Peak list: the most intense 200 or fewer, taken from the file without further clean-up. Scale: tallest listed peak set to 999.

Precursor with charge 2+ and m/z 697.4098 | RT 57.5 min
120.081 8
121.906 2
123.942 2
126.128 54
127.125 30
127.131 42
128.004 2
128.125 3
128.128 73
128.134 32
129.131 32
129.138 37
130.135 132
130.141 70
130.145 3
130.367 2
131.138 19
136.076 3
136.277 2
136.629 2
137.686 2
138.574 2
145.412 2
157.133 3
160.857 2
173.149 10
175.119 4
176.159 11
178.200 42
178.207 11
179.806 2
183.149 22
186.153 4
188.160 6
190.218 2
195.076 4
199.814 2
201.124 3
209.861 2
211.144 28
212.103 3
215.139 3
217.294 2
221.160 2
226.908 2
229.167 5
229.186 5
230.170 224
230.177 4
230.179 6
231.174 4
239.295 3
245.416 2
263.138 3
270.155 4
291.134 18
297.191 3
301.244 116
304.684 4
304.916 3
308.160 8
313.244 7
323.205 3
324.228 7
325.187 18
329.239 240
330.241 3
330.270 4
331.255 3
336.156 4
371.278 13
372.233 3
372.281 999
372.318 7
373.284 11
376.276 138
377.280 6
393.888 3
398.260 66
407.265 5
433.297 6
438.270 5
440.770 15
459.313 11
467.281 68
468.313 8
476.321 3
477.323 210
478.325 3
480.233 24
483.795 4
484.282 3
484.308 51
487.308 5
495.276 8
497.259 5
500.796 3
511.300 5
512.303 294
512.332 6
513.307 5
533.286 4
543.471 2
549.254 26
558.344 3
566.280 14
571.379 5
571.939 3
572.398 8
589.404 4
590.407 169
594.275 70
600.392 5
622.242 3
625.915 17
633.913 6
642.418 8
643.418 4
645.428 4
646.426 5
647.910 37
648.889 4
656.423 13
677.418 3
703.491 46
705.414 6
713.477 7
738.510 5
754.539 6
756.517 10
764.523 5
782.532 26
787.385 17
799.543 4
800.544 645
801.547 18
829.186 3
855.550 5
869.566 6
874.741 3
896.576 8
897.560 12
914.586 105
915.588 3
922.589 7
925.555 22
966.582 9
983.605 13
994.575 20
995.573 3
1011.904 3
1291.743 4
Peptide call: [TMT6plex]-VC[Trioxidation]NPIITK[TMT6plex]
Reliability: 0.90
Modified residues: a TMT 6/10/11-plex tag on the N-terminus, trioxidation on C2 and a TMT 6/10/11-plex tag on K8
Monoisotopic mass: 1392.8052 Da
Precursor error: -0.1 ppm
Explained intensity: 56%
Cleavages seen: 7 of 7
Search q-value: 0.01
Protein match: Heat shock cognate 71 kDa protein (Hspa8, P63017)
Taxon: Mus musculus
Identified fragments: 126.128 tag reporter | 127.125 tag reporter | 127.131 tag reporter | 128.125 tag reporter | 128.128 tag reporter | 128.134 tag reporter | 129.131 tag reporter | 129.138 tag reporter | 130.135 tag reporter | 130.141 tag reporter | 130.145 tag reporter | 131.138 tag reporter | 183.149 internal-PI-28 | 211.144 internal-PI | 212.103 internal-NP | 215.139 internal-IT | 230.170 tag ion | 231.174 tag ion M+1 | 301.244 a1 | 324.228 internal-PII | 325.187 internal-NPI | 329.239 b1 | 330.241 b1 M+1 | 376.276 y1 | 377.280 y1 M+1 | 438.270 internal-NPII | 459.313 y2-18 | 477.323 y2 | 478.325 y2 M+1 | 480.233 b2 | 566.280 a3 | 572.398 y3-18 | 590.407 y3 | 594.275 b3 | 703.491 y4 | 782.532 y5-18 | 787.385 b5-17 | 800.544 y5 | 801.547 y5 M+1 | 896.576 y6-18 | 897.560 y6-17 | 914.586 y6 | 915.588 y6 M+1

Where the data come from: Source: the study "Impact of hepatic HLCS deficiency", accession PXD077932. Material from Mus musculus was analysed. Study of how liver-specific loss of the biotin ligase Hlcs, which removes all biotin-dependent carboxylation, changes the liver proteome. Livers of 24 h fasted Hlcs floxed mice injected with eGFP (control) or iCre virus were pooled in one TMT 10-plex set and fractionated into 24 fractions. Sample conditions: run type: fraction series; material: liver; genotype: Hlcs floxed; time: 24 h fasted; tmt mix: eGFP-injected control and iCre-injected Hlcs liver knockout; fraction: 8. The proteins underwent trypsin digestion. Fragmentation was carried out by HCD, with Orbitrap Fusion Lumos as the instrument.